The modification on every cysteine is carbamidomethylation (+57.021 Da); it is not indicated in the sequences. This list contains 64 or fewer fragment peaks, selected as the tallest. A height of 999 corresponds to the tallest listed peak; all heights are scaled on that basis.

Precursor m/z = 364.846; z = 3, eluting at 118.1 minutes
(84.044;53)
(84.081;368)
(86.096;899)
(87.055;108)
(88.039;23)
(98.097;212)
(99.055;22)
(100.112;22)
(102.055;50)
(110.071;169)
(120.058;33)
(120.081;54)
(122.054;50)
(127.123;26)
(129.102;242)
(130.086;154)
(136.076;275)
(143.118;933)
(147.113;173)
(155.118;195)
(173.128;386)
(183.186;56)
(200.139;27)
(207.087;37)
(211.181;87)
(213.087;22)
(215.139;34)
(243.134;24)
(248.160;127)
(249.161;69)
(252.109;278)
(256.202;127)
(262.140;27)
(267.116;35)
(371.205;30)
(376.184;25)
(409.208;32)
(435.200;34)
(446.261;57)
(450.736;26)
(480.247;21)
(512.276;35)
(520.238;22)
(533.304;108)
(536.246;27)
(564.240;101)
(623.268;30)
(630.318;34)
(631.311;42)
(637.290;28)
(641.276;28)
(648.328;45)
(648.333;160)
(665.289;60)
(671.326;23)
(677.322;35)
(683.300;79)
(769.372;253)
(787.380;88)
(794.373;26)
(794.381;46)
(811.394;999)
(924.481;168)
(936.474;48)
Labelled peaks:
m/z 147.113: y_1
m/z 536.246: y_4
m/z 665.289: y_5
m/z 129.102: y_1-H2O
m/z 130.086: y_1-NH3
m/z 173.128: a_2
m/z 84.044: immonium E-H2O
m/z 84.081: immonium K-NH3
m/z 86.096: immonium L/I
m/z 87.055: immonium N
m/z 102.055: immonium E
Candidate sequences:
1. ISLNEEEMK [0.90]
Mods: none; Formula: C45H77N11O18S; Calculated monoisotopic mass: 1091.5169 Da; Share of listed intensity explained: 31%; Cleavages seen: 3 of 8; Residues the ladder does not order: I1-N4, E6-M8

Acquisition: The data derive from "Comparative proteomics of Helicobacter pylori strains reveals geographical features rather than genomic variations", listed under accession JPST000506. Digestion of the proteins employed trypsin.